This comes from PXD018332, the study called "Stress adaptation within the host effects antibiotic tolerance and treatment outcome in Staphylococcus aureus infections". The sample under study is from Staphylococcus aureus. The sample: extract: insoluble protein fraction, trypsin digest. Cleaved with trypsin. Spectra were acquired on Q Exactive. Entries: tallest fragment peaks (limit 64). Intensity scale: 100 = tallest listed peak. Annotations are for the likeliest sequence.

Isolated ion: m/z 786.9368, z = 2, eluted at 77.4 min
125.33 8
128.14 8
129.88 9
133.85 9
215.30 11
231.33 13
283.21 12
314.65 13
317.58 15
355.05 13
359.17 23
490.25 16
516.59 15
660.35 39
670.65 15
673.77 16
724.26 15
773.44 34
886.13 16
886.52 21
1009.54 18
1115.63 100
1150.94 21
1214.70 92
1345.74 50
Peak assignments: y4 (490.25) | y6 +GI (660.35) | y7 +L (773.44) | y8 +I (886.52) | y10 +TQ (1115.63) | y11 +V (1214.70) | y12 +M (1345.74) | b3 +NLM (359.17)
Call: NLMVTQILGIDDIK - 0.99
PTMs: none | Formula: C69H121N17O22S | Theoretical neutral mass: 1571.8593 Da | Precursor error: -0.1 ppm | Cleavages seen: 7 of 13 | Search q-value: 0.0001 | Source protein: Lipoate--protein ligase 2 (SAV0327, A0A0H3JX98) | Order taken from the database: N1-L2, T5-Q6, G9-I10, D11-K14